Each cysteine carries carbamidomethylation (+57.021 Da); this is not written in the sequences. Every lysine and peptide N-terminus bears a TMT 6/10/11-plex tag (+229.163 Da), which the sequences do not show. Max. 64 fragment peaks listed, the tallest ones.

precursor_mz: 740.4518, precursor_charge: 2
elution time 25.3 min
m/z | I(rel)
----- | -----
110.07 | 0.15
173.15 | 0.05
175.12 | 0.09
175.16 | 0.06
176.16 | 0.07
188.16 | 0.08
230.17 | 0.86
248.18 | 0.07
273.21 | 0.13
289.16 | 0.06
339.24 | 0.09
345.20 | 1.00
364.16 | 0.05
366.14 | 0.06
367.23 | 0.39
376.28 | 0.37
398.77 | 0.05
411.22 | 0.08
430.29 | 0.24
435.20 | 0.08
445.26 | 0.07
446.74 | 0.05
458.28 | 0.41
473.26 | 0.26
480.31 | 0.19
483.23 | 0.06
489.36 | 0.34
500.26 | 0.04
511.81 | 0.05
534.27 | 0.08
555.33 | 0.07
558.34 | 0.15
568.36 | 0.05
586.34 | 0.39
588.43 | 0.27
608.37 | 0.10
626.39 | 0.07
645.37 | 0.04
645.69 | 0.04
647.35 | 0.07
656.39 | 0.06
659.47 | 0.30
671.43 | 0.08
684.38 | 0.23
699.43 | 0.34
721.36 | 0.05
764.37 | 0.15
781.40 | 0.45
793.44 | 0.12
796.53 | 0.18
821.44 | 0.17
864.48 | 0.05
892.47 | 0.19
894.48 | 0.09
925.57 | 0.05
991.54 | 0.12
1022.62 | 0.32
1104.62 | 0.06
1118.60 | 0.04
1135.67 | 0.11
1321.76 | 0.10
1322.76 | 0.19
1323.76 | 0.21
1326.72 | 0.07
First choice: DLPEHAVLK, 0.99
Theoretical neutral mass: 1478.8863 Da
Precursor mass error: +1.9 ppm
Share of listed intensity explained: 58%
Bonds covered: 8 of 8
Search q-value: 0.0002
Measured neutral mass: 1478.889 Da
Order taken from the database: none
Peaks accounted for:
376.28  y1
489.36  y2
588.43  y3
659.47  y4
796.53  y5
398.77  y5²⁺
925.57  y6
1022.62  y7
511.81  y7²⁺
568.36  y8²⁺
345.20  b1
458.28  b2
555.33  b3
684.38  b4
821.44  b5
411.22  b5²⁺
892.47  b6
446.74  b6²⁺
991.54  b7
1104.62  b8
430.29  a2
656.39  a4
793.44  a5
864.48  a6
364.16  int(PEH)
435.20  int(PEHA)
534.27  int(PEHAV)
647.35  int(PEHAVL)
110.07  Imm-H
230.17  intact tag
Likely also present: DQLLPPSPNNR [z=2] - y1 175.12, y2 289.16, b2 473.26, y4 500.26, b3 586.34, b4 699.43, y7 781.40, y8 894.48

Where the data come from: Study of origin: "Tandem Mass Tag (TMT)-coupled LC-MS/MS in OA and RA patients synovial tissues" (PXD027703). Sample origin: Homo sapiens. The sample: run type: fraction series; material: synovial tissue; mixed groups: rheumatoid arthritis pools and osteoarthritis pools; extract: high pH reversed-phase peptide fraction. Peptides were produced with trypsin as the protease. Setup: Q Exactive, HCD.